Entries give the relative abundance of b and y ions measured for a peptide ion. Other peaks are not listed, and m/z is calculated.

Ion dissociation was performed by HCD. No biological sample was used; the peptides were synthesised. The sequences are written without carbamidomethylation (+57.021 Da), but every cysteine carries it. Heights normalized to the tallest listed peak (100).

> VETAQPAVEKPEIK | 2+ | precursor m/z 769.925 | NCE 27
<pre>
m/z: 147.1128; int: 2.6; label: y1
m/z: 229.1183; int: 8.8; label: b2
m/z: 260.1969; int: 5.2; label: y2
m/z: 330.1660; int: 9.6; label: b3
m/z: 401.2031; int: 8.3; label: b4
m/z: 486.2922; int: 11.0; label: y4
m/z: 505.7977; int: 5.5; label: y9²⁺
m/z: 529.2617; int: 17.4; label: b5
m/z: 569.8270; int: 2.8; label: y10²⁺
m/z: 605.3455; int: 4.1; label: y11²⁺
m/z: 614.3872; int: 5.9; label: y5
m/z: 626.3144; int: 1.4; label: b6
m/z: 655.8694; int: 18.3; label: y12²⁺
m/z: 697.3515; int: 2.0; label: b7
m/z: 720.3907; int: 3.3; label: y13²⁺
m/z: 743.4298; int: 5.9; label: y6
m/z: 796.4199; int: 2.6; label: b8
m/z: 842.4982; int: 3.5; label: y7
m/z: 913.5353; int: 4.1; label: y8
m/z: 925.4625; int: 1.8; label: b9
m/z: 1010.5881; int: 100.0; label: y9
m/z: 1053.5575; int: 0.8; label: b10
m/z: 1138.6466; int: 7.8; label: y10
m/z: 1209.6837; int: 2.7; label: y11
m/z: 1279.6528; int: 2.0; label: b12
m/z: 1310.7314; int: 3.4; label: y12
m/z: 1392.7369; int: 1.2; label: b13
</pre>

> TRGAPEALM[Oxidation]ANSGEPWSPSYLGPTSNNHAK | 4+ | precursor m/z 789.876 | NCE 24
<pre>
m/z: 147.1128; int: 2.8; label: y1
m/z: 342.1772; int: 8.2; label: b7²⁺
m/z: 386.2146; int: 13.0; label: b4
m/z: 398.7192; int: 22.9; label: b8²⁺
m/z: 434.7172; int: 7.9; label: y8²⁺
m/z: 463.2279; int: 16.6; label: y9²⁺
m/z: 472.2369; int: 40.1; label: b9²⁺
m/z: 507.7555; int: 10.5; label: b10²⁺
m/z: 519.7700; int: 3.7; label: y10²⁺
m/z: 564.7770; int: 7.5; label: b11²⁺
m/z: 585.9531; int: 23.7; label: y16³⁺
m/z: 601.3016; int: 4.5; label: y11²⁺
m/z: 608.2930; int: 19.3; label: b12²⁺
m/z: 612.3100; int: 8.9; label: b6
m/z: 636.8037; int: 4.4; label: b13²⁺
m/z: 670.3267; int: 3.1; label: y6
m/z: 683.3471; int: 29.9; label: b7
m/z: 693.3441; int: 19.0; label: y13²⁺
m/z: 701.3250; int: 20.1; label: b14²⁺
m/z: 714.9995; int: 2.7; label: y20³⁺
m/z: 736.8600; int: 12.2; label: y14²⁺
m/z: 738.6785; int: 4.5; label: y21³⁺
m/z: 771.3744; int: 12.2; label: y7
m/z: 787.6903; int: 5.5; label: y22³⁺
m/z: 796.4312; int: 33.9; label: b8
m/z: 868.4272; int: 14.3; label: y8
m/z: 878.4261; int: 100.0; label: y16²⁺
m/z: 886.4070; int: 7.1; label: b17²⁺
m/z: 925.4486; int: 19.9; label: y9
m/z: 943.4666; int: 20.1; label: b9
m/z: 971.4581; int: 26.8; label: y18²⁺
m/z: 1014.5037; int: 7.3; label: b10
m/z: 1014.9741; int: 17.8; label: y19²⁺
m/z: 1038.5327; int: 4.3; label: y10
m/z: 1071.9956; int: 17.3; label: y20²⁺
m/z: 1107.5142; int: 17.1; label: y21²⁺
m/z: 1385.6808; int: 8.7; label: y13
m/z: 1401.6427; int: 7.5; label: b14
m/z: 1401.6431; int: 7.5; label: b27²⁺
</pre>

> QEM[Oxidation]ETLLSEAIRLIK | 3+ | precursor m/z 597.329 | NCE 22
<pre>
m/z: 147.1128; int: 14.9; label: y1
m/z: 258.1085; int: 17.2; label: b2
m/z: 260.1969; int: 2.9; label: y2
m/z: 357.2552; int: 3.9; label: y6²⁺
m/z: 373.2809; int: 2.2; label: y3
m/z: 421.7766; int: 4.4; label: y7²⁺
m/z: 465.2926; int: 37.6; label: y8²⁺
m/z: 521.8346; int: 47.5; label: y9²⁺
m/z: 529.3820; int: 3.5; label: y4
m/z: 578.3766; int: 65.2; label: y10²⁺
m/z: 628.9005; int: 88.4; label: y11²⁺
m/z: 642.4661; int: 4.0; label: y5
m/z: 693.4218; int: 100.0; label: y12²⁺
m/z: 713.5032; int: 5.2; label: y6
m/z: 748.3182; int: 4.7; label: b6
m/z: 765.8953; int: 9.5; label: b13²⁺
m/z: 766.9395; int: 67.3; label: y13²⁺
m/z: 822.4373; int: 5.9; label: b14²⁺
m/z: 831.4608; int: 12.9; label: y14²⁺
m/z: 929.5778; int: 5.4; label: y8
</pre>

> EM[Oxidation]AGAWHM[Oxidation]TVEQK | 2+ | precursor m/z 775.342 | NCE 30
<pre>
m/z: 147.1128; int: 58.3; label: y1
m/z: 275.1714; int: 91.4; label: y2
m/z: 277.0853; int: 60.6; label: b2
m/z: 404.2140; int: 58.8; label: y3
m/z: 444.7158; int: 12.1; label: y7²⁺
m/z: 476.1810; int: 31.5; label: b5
m/z: 503.2824; int: 19.5; label: y4
m/z: 537.7555; int: 12.1; label: y8²⁺
m/z: 601.7848; int: 35.4; label: y10²⁺
m/z: 604.3301; int: 54.1; label: y5
m/z: 637.3033; int: 69.4; label: y11²⁺
m/z: 662.2603; int: 13.1; label: b6
m/z: 710.8210; int: 20.9; label: y12²⁺
m/z: 751.3655; int: 54.9; label: y6
m/z: 799.3192; int: 18.4; label: b7
m/z: 888.4244; int: 100.0; label: y7
m/z: 1074.5037; int: 48.1; label: y8
m/z: 1202.5623; int: 35.4; label: y10
m/z: 1273.5994; int: 52.5; label: y11
m/z: 1275.5133; int: 41.6; label: b11
</pre>

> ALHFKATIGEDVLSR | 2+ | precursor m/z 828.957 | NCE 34
<pre>
m/z: 175.1190; int: 19.5; label: y1
m/z: 262.1510; int: 3.5; label: y2
m/z: 322.1874; int: 100.0; label: b3
m/z: 375.2350; int: 4.1; label: y3
m/z: 469.2558; int: 13.8; label: b4
m/z: 474.3035; int: 32.2; label: y4
m/z: 589.3304; int: 8.6; label: y5
m/z: 592.3090; int: 1.3; label: b11²⁺
m/z: 594.8328; int: 3.7; label: y11²⁺
m/z: 597.3508; int: 4.7; label: b5
m/z: 668.3879; int: 6.6; label: b6
m/z: 718.3730; int: 1.9; label: y6
m/z: 736.8964; int: 16.9; label: y13²⁺
m/z: 769.4355; int: 2.9; label: b7
m/z: 775.3945; int: 22.3; label: y7
m/z: 793.4385; int: 2.1; label: y14²⁺
m/z: 882.5196; int: 1.7; label: b8
m/z: 888.4785; int: 16.2; label: y8
m/z: 989.5262; int: 31.3; label: y9
m/z: 1060.5634; int: 56.7; label: y10
m/z: 1188.6583; int: 55.4; label: y11
m/z: 1335.7267; int: 40.1; label: y12
m/z: 1472.7856; int: 2.2; label: y13
</pre>

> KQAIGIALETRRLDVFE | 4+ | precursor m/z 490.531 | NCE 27
<pre>
m/z: 148.0604; int: 47.2; label: y1
m/z: 257.1608; int: 1.0; label: b2
m/z: 295.1288; int: 4.5; label: y2
m/z: 328.1979; int: 7.8; label: b3
m/z: 441.2820; int: 4.1; label: b4
m/z: 498.3035; int: 37.6; label: b5
m/z: 518.2827; int: 4.5; label: y8²⁺
m/z: 522.6423; int: 41.7; label: b14³⁺
m/z: 555.6650; int: 59.1; label: b15³⁺
m/z: 582.8040; int: 8.2; label: y9²⁺
m/z: 604.6879; int: 100.0; label: b16³⁺
m/z: 611.3875; int: 14.3; label: b6
m/z: 639.3461; int: 32.1; label: y10²⁺
m/z: 674.8646; int: 81.8; label: y11²⁺
m/z: 682.4246; int: 3.5; label: b7
m/z: 731.4066; int: 3.5; label: y12²⁺
m/z: 759.9174; int: 18.7; label: y13²⁺
</pre>

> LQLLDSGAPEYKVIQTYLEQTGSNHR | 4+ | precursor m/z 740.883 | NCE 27
<pre>
m/z: 175.1190; int: 4.1; label: y1
m/z: 242.1499; int: 100.0; label: b2
m/z: 285.6408; int: 0.8; label: y5²⁺
m/z: 310.1459; int: 1.2; label: y8³⁺
m/z: 312.1779; int: 2.8; label: y2
m/z: 336.1646; int: 2.4; label: y6²⁺
m/z: 355.2340; int: 36.4; label: b3
m/z: 400.1939; int: 2.1; label: y7²⁺
m/z: 464.7152; int: 3.1; label: y8²⁺
m/z: 468.3181; int: 5.2; label: b4
m/z: 513.2528; int: 3.6; label: y4
m/z: 521.2573; int: 3.7; label: y9²⁺
m/z: 570.2743; int: 13.3; label: y5
m/z: 583.3450; int: 2.9; label: b5
m/z: 602.7889; int: 2.5; label: y10²⁺
m/z: 646.3340; int: 2.8; label: y16³⁺
m/z: 653.3127; int: 4.3; label: y11²⁺
m/z: 670.3770; int: 1.7; label: b6
m/z: 671.3220; int: 14.9; label: y6
m/z: 707.8824; int: 1.8; label: b13²⁺
m/z: 717.3420; int: 4.2; label: y12²⁺
m/z: 721.6992; int: 14.1; label: y18³⁺
m/z: 727.3985; int: 2.2; label: b7
m/z: 745.3782; int: 3.5; label: y19³⁺
m/z: 764.3854; int: 7.6; label: y20³⁺
m/z: 773.8840; int: 2.9; label: y13²⁺
m/z: 793.3960; int: 20.8; label: y21³⁺
m/z: 798.4356; int: 4.5; label: b8
m/z: 799.3806; int: 12.2; label: y7
m/z: 823.4183; int: 7.5; label: y14²⁺
m/z: 831.7383; int: 46.6; label: y22³⁺
m/z: 869.4330; int: 49.3; label: y23³⁺
m/z: 887.4658; int: 3.1; label: y15²⁺
m/z: 907.1277; int: 85.9; label: y24³⁺
m/z: 928.4232; int: 12.1; label: y8
m/z: 949.8139; int: 2.5; label: y25³⁺
m/z: 960.5093; int: 1.8; label: b17²⁺
m/z: 968.9974; int: 4.3; label: y16²⁺
m/z: 1041.5072; int: 7.5; label: y9
m/z: 1082.0450; int: 23.5; label: y18²⁺
m/z: 1146.0743; int: 3.0; label: y20²⁺
m/z: 1189.5905; int: 3.5; label: y21²⁺
m/z: 1204.5706; int: 2.1; label: y10
m/z: 1247.1039; int: 8.9; label: y22²⁺
m/z: 1305.6182; int: 2.5; label: y11
</pre>

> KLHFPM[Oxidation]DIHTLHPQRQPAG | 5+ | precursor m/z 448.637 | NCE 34
<pre>
m/z: 127.0866; int: 2.1; label: b3³⁺
m/z: 147.0764; int: 4.3; label: y2
m/z: 190.1263; int: 5.7; label: b3²⁺
m/z: 242.1863; int: 4.8; label: b2
m/z: 244.1292; int: 17.1; label: y3
m/z: 263.6605; int: 2.0; label: b4²⁺
m/z: 372.1878; int: 2.7; label: y4
m/z: 377.2037; int: 100.0; label: y7²⁺
m/z: 379.2452; int: 35.9; label: b3
m/z: 414.5548; int: 16.2; label: y11³⁺
m/z: 443.2180; int: 10.9; label: b7²⁺
m/z: 445.7332; int: 15.3; label: y8²⁺
m/z: 452.2495; int: 6.2; label: y12³⁺
m/z: 496.2590; int: 2.3; label: b12³⁺
m/z: 499.7600; int: 5.1; label: b8²⁺
m/z: 526.3137; int: 7.5; label: b4
m/z: 528.2889; int: 20.6; label: y5
m/z: 552.7991; int: 13.6; label: y10²⁺
m/z: 568.2895; int: 4.4; label: b9²⁺
m/z: 571.9545; int: 14.4; label: y15³⁺
m/z: 618.8134; int: 3.0; label: b10²⁺
m/z: 621.3286; int: 20.4; label: y11²⁺
m/z: 623.3664; int: 12.4; label: b5
m/z: 656.3475; int: 35.3; label: y6
m/z: 675.3553; int: 2.4; label: b11²⁺
m/z: 677.8705; int: 5.7; label: y12²⁺
m/z: 735.3840; int: 11.4; label: y13²⁺
m/z: 753.4002; int: 75.4; label: y7
m/z: 808.9017; int: 3.5; label: y14²⁺
m/z: 885.4287; int: 2.8; label: b7
m/z: 890.4591; int: 10.3; label: y8
m/z: 934.4910; int: 2.1; label: b15²⁺
m/z: 998.5128; int: 2.4; label: b8
m/z: 998.5203; int: 2.4; label: b16²⁺
m/z: 1003.5432; int: 4.8; label: y9
m/z: 1104.5908; int: 3.3; label: y10
</pre>

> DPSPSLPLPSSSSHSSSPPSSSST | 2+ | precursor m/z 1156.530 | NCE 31
<pre>
m/z: 207.0975; int: 1.2; label: y2
m/z: 213.0870; int: 9.6; label: b2
m/z: 300.1190; int: 22.6; label: b3
m/z: 381.1616; int: 0.9; label: y4
m/z: 397.1718; int: 3.2; label: b4
m/z: 484.2038; int: 16.6; label: b5
m/z: 565.2464; int: 12.2; label: y6
m/z: 597.2878; int: 33.3; label: b6
m/z: 662.2991; int: 100.0; label: y7
m/z: 694.3406; int: 4.3; label: b7
m/z: 695.3359; int: 1.2; label: b14²⁺
m/z: 749.3312; int: 8.0; label: y8
m/z: 753.3212; int: 4.4; label: y16²⁺
m/z: 807.4247; int: 12.4; label: b8
m/z: 836.3632; int: 1.4; label: y9
m/z: 858.3896; int: 5.4; label: y18²⁺
m/z: 914.9316; int: 1.5; label: y19²⁺
m/z: 923.3953; int: 4.6; label: y10
m/z: 966.4527; int: 1.4; label: b20²⁺
m/z: 1006.9740; int: 12.6; label: y21²⁺
m/z: 1050.4900; int: 2.2; label: y22²⁺
m/z: 1060.4541; int: 5.5; label: y11
m/z: 1147.4862; int: 3.7; label: y12
m/z: 1234.5182; int: 2.6; label: y13
m/z: 1321.5503; int: 4.5; label: y14
m/z: 1389.6644; int: 1.4; label: b14
m/z: 1408.5823; int: 3.2; label: y15
m/z: 1505.6350; int: 44.1; label: y16
m/z: 1563.7285; int: 2.0; label: b16
m/z: 1618.7191; int: 2.1; label: y17
m/z: 1650.7606; int: 6.2; label: b17
m/z: 1715.7719; int: 46.7; label: y18
m/z: 1828.8560; int: 2.6; label: y19
</pre>

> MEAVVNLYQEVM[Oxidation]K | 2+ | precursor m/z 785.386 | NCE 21
<pre>
m/z: 147.1128; int: 23.6; label: y1
m/z: 261.0904; int: 42.6; label: b2
m/z: 294.1482; int: 16.7; label: y2
m/z: 332.1275; int: 75.6; label: b3
m/z: 393.2166; int: 11.1; label: y3
m/z: 431.1959; int: 89.3; label: b4
m/z: 522.2592; int: 21.3; label: y4
m/z: 530.2643; int: 41.3; label: b5
m/z: 644.3073; int: 8.3; label: b6
m/z: 650.3178; int: 29.8; label: y5
m/z: 655.3447; int: 16.3; label: y11²⁺
m/z: 757.3913; int: 51.7; label: b7
m/z: 813.3811; int: 69.2; label: y6
m/z: 920.4546; int: 8.1; label: b8
m/z: 926.4652; int: 23.4; label: y7
m/z: 1040.5081; int: 99.9; label: y8
m/z: 1048.5132; int: 8.8; label: b9
m/z: 1139.5765; int: 100.0; label: y9
m/z: 1177.5558; int: 7.7; label: b10
m/z: 1238.6449; int: 22.1; label: y10
m/z: 1276.6241; int: 7.8; label: b11
m/z: 1309.6820; int: 28.6; label: y11
</pre>

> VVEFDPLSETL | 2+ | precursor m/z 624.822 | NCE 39
<pre>
m/z: 132.1019; int: 85.9; label: y1
m/z: 199.1441; int: 87.5; label: b2
m/z: 233.1496; int: 100.0; label: y2
m/z: 328.1867; int: 33.3; label: b3
m/z: 475.2551; int: 5.7; label: b4
m/z: 590.2820; int: 26.1; label: b5
m/z: 659.3610; int: 10.7; label: y6
m/z: 687.3348; int: 11.4; label: b6
</pre>